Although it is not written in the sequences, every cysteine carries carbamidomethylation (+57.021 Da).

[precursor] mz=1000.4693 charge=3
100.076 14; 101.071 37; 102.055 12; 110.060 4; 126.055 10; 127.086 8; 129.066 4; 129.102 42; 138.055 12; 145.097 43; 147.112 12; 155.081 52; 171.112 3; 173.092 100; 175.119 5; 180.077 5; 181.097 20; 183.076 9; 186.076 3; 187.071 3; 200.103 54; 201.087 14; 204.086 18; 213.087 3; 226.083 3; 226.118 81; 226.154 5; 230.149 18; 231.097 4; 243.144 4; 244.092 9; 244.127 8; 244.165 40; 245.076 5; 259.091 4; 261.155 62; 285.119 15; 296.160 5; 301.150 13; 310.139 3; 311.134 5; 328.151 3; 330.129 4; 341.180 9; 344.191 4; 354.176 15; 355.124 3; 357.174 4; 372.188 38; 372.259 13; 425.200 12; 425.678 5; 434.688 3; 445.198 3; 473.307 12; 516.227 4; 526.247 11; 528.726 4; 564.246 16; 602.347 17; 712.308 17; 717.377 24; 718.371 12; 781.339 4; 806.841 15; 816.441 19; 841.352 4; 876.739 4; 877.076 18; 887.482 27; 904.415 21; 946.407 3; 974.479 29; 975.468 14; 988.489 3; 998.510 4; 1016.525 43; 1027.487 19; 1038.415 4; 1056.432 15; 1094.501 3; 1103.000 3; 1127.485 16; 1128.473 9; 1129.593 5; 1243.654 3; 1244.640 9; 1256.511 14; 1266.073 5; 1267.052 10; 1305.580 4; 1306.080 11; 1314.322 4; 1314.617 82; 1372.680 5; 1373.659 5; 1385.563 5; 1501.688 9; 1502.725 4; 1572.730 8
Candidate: (+42.01)-ATAQPPTETGESSQAEENIEAVDETKPK
Match confidence: 90%
Bonds covered: 12 of 27
Measured neutral mass: 2998.386 Da
Order taken from the database: A1-E16
Ion assignments:
147.112: y1
244.165: y2
372.259: y3
473.307: y4
602.347: y5
717.377: y6
816.441: y7
887.482: y8
1016.525: y9
1129.593: y10
1243.654: y11
1372.680: y12
129.102: y1-H2O
226.154: y2-H2O
998.510: y9-H2O
101.071: Imm-Q
102.055: Imm-E

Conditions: This sample is of Homo sapiens origin. Conditions of this sample: run type: fraction series; material: post-mortem brain tissue; clinical group: dementia; fraction: ERLIC fraction 13. Protease for the digest: trypsin. MS/MS fragmentation: HCD.